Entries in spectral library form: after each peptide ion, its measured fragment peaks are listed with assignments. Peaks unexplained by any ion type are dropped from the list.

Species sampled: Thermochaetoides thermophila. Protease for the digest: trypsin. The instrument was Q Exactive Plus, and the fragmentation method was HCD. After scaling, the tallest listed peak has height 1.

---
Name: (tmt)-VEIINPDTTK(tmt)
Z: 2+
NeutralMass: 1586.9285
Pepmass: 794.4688
x: [230.170,301.242,329.238,376.274,430.286,458.280,477.323,543.369,571.364,578.370,684.447,693.398,785.467,785.960,790.450,798.490,904.492,1010.570,1017.575,1130.662,1259.706]
RelativeIntensity: [0.82,0.23,0.33,0.39,0.10,0.82,0.16,0.19,0.77,0.58,0.52,0.08,0.20,0.30,1.00,0.67,0.60,0.35,0.50,0.24,0.27]
assignment: ["intact tag","a1","b1","y1","a2","b2","y2","a3","b3","y3","b4","y4","prec-H2O++","prec-NH3++","y5","b5","y6","b7","y7","y8","y9"]
ID confidence: 0.99

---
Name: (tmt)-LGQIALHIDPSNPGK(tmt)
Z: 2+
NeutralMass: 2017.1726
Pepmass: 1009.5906
x: [230.169,315.258,343.253,376.274,400.273,481.802,528.332,530.348,595.857,613.421,641.417,644.392,712.454,797.542,825.537,828.476,838.467,934.602,943.502,962.598,1000.584,1001.077,1056.589,1075.675,1190.707,1193.645,1306.730,1360.738,1377.769,1488.833]
RelativeIntensity: [0.22,0.04,0.06,0.12,0.04,0.04,0.20,0.45,0.05,0.07,0.20,0.06,0.35,0.03,0.38,1.00,0.03,0.06,0.22,0.30,0.05,0.10,0.14,0.14,0.62,0.22,0.08,0.03,0.09,0.12]
assignment: ["intact tag","a1","b1","y1","b2","b7++","b3","y3","b9++","a4","b4","y4","b5","a6","b6","y6","y14++","a7","y7","b7","prec-H2O++","prec-NH3++","y8","b8","b9","y9","y10","y11-NH3","y11","b12"]
ID confidence: 0.99